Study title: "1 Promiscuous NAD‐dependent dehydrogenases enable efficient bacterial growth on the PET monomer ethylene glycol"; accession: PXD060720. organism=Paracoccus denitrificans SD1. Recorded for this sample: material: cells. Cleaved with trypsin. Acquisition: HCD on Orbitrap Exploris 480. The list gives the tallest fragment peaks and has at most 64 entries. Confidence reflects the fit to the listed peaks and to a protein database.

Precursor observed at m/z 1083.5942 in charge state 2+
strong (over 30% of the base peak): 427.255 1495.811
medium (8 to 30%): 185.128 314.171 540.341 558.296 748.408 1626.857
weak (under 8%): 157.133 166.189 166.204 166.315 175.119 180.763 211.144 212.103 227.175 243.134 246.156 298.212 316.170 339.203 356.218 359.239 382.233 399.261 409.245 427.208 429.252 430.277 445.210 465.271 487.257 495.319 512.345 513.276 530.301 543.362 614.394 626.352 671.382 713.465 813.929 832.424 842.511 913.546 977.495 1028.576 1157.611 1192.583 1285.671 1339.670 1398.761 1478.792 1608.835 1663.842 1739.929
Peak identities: 175.12 (y1) | 246.16 (y2) | 359.24 (y3) | 430.28 (y4) | 543.36 (y5) | 614.39 (y6) | 713.47 (y7) | 842.51 (y8) | 913.55 (y9) | 1028.58 (y10) | 1157.61 (y11) | 1285.67 (y12) | 1398.76 (y13) | 1495.81 (y14) | 748.41 (y14(2+)) | 1626.86 (y15) | 813.93 (y15(2+)) | 1739.93 (y16) | 185.13 (b2) | 314.17 (b3) | 427.26 (b4) | 540.34 (b5) | 671.38 (b6) | 1478.79 (y14-NH3) | 1608.84 (y15-H2O) | 409.25 (b4-H2O) | 157.13 (a2) | 399.26 (a4) | 512.35 (a5) | 211.14 (int(PL)) | 227.18 (int(LL)) | 243.13 (int(IE)) | 298.21 (int(LAL)) | 339.20 (int(PLQ)) | 356.22 (int(IEL)) | 487.26 (int(ELLM))
Peptide: AIELLMPLQEDAEVALALAR
Certainty: 0.99
Alternatives: none
Monoisotopic mass: 2165.1766 Da | Error: -1.3 ppm | Matched intensity: 85% | Bond coverage: 18 of 19 | Source protein: Sel1 domain protein repeat-containing protein (Pden_4745, A1BBB2) | Residues: 356-375 | Taxon: Paracoccus denitrificans | Precursor neutral mass: 2165.174 Da